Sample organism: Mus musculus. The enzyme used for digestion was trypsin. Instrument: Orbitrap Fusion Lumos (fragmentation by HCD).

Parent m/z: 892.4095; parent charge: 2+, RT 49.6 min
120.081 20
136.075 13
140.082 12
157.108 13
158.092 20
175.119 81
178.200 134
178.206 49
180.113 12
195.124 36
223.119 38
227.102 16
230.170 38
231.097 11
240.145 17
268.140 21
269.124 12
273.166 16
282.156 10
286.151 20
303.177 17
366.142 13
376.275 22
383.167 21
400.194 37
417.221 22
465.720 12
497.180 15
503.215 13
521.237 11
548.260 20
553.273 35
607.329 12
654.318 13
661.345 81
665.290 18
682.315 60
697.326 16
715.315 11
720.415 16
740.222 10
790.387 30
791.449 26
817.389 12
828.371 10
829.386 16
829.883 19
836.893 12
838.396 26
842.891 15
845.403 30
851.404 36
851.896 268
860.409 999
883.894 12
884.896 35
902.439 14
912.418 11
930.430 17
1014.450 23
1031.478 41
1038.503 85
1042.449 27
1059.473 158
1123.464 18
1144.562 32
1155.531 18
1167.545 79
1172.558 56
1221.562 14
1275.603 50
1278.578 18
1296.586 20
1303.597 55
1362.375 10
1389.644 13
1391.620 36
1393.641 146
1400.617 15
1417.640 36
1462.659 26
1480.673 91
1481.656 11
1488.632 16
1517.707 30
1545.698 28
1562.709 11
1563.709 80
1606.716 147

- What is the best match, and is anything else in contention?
  RM[Oxidation]SPEEFTEIMNQR
Confidence: 0.99
Next best: none found

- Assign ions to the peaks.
  Imm-F at 120.081, y1-H2O at 157.108, y1-NH3 at 158.092, y1 at 175.119, b2-CH4SO at 240.145, y2-NH3 at 286.151, y2 at 303.177, y3-NH3 at 400.194, y3 at 417.221, int(PEEF) at 503.215, y4 at 548.260, b5-CH4SO at 553.273, y5 at 661.345, b6-CH4SO at 682.315, y11++ at 697.326, y6 at 790.387, b7-CH4SO at 829.386, prec-CH4SO++ at 860.409, prec-NH3++ at 883.894, b8-CH4SO at 930.430, y8 at 1038.503, b9-CH4SO at 1059.473, b9 at 1123.464, y9 at 1167.545, b10-CH4SO at 1172.558, y10-H2O at 1278.578, y10 at 1296.586, b11-CH4SO at 1303.597, y11 at 1393.641, b12-CH4SO at 1417.640, y12-H2O at 1462.659, y12 at 1480.673, b13-CH4SO at 1545.698, y13-CH4SO at 1563.709